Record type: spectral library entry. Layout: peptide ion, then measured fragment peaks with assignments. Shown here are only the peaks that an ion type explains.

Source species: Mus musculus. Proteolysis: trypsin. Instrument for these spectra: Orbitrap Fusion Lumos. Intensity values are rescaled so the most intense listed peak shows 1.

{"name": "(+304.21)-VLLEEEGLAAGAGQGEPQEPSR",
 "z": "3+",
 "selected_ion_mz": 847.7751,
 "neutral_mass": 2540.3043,
 "mz_values": [1074.598,713.357,517.366,759.492,630.450,305.214,359.203,1212.558,404.282,1084.500,175.119,899.420,888.534,1283.594,1017.576,1187.682,355.160,226.118,1056.588],
 "intensity_values": [1.00,0.93,0.64,0.58,0.55,0.45,0.42,0.38,0.35,0.31,0.31,0.27,0.25,0.22,0.20,0.18,0.18,0.17,0.12],
 "annotation": ["b7+","y6+","b2+","b4+","b3+","whole tag","y3+","y12+","b1+","y10+","y1+","y8+","b5+","y13+","b6+","b8+","int. EPQ","int. PQ","b7-H2O+"]}
Confidence in the match: 99%

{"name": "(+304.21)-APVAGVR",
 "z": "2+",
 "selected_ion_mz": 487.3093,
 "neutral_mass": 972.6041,
 "mz_values": [175.119,376.251,305.214,598.366,581.339,700.430,572.372,158.092,385.219,348.256],
 "intensity_values": [1.00,0.99,0.77,0.52,0.39,0.39,0.38,0.34,0.30,0.27],
 "annotation": ["y1+","b1+","whole tag","y6+","y6-NH3+","b5+","b3+","y1-NH3+","y4-NH3+","a1+"]}
Confidence in the match: 95%